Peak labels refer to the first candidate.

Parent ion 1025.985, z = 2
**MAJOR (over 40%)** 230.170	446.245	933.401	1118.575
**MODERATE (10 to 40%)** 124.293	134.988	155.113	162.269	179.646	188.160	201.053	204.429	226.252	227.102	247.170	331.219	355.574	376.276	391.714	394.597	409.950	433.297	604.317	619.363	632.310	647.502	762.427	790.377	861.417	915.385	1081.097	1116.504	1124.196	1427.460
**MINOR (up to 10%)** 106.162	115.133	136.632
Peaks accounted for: y1 = 376.276 | y2 = 433.297 | y4 = 619.363 | y8 = 1118.575 | b1 = 331.219 | b2 = 446.245 | b4 = 632.310 | b7 = 933.401 | b7-H2O = 915.385 | a4 = 604.317 | int PE = 227.102 | tag ion = 230.170
Putative peptide: (+229.16)-TDGEGEDPEC(+57.02)LGEGK(+229.16)
Probability correct: 99%
Also possible: none found
Modifications: a TMT 6/10/11-plex tag on the N-terminus, carbamidomethylation on C10 and a TMT 6/10/11-plex tag on K15; Monoisotopic mass: 2049.9567 Da; Cleavages seen: 7 of 14; From protein: Immunity-related GTPase family Q protein (IRGQ, Q8WZA9); Position in protein: 331-345; Protein's organism: Homo sapiens; Precursor neutral mass: 2049.955 Da; Order not fixed by the main ion series: G3-E4, G5-D7, P8-L11, G12-E13

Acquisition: The sample analysed here came from Homo sapiens. Sample details: material: secretome (cell culture supernatant). Enzyme: trypsin. The measurements were made on Q Exactive.